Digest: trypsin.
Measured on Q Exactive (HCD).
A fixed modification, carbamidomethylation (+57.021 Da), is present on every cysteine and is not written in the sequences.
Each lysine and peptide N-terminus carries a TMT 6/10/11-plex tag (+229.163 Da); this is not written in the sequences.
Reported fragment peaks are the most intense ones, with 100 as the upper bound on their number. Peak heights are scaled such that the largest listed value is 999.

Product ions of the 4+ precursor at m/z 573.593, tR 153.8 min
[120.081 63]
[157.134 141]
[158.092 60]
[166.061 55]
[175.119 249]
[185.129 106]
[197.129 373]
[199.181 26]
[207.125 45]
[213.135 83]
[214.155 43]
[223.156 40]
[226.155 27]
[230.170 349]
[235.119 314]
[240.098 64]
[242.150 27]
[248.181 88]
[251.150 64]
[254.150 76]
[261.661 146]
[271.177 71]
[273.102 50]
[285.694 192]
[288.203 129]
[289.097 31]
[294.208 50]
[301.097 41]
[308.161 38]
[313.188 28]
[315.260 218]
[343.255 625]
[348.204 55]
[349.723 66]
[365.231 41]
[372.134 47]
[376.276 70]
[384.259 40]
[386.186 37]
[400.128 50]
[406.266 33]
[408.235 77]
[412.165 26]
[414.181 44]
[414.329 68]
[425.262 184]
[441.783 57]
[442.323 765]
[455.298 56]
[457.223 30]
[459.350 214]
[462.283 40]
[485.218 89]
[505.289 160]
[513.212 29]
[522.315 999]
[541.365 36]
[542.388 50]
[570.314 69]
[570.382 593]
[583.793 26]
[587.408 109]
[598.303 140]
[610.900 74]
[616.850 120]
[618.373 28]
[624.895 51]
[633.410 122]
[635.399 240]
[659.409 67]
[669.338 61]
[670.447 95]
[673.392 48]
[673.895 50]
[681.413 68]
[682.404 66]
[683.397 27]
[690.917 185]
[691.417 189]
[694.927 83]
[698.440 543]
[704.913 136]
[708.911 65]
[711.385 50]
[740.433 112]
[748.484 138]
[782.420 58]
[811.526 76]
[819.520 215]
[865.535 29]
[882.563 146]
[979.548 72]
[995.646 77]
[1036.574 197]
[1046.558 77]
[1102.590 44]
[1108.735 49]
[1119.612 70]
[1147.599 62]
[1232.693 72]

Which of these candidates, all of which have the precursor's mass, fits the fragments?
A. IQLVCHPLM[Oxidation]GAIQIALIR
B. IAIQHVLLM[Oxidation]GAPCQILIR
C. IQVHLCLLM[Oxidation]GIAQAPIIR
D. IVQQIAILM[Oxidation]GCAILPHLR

(D)
Matches among the b and y ions: 3 for A, 3 for B, 4 for C and 19 for D.

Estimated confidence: 90%
Peak identities: 175.119 y1 +R; 288.203 y2 +L; 425.262 y3 +H; 213.135 y3²⁺; 522.315 y4 +P; 261.661 y4²⁺; 635.399 y5 +L; 748.484 y6 +I; 819.520 y7 +A; 979.548 y8 +C; 1036.574 y9 +G; 343.255 b1 +I; 442.323 b2 +V; 570.382 b3 +Q; 698.440 b4 +Q; 811.526 b5 +I; 882.563 b6 +A; 995.646 b7 +I; 1108.735 b8 +L; 158.092 y1-NH3; 271.177 y2-NH3; 408.235 y3-NH3; 505.289 y4-NH3; 618.373 y5-NH3; 1119.612 y10-CH4SO; 583.793 y10-NH3²⁺; 1232.693 y11-CH4SO; 681.413 b4-NH3; 865.535 b6-NH3; 315.260 a1; 414.329 a2; 542.388 a3; 670.447 a4; 157.134 internal IA-CO; 185.129 internal IA; 207.125 internal PH-CO; 214.155 internal QI-CO; 223.156 internal HL-CO; 235.119 internal PH; 242.150 internal QI; 251.150 internal HL; 289.097 internal GCA; 313.188 internal QIA; 348.204 internal LPH; 230.170 whole tag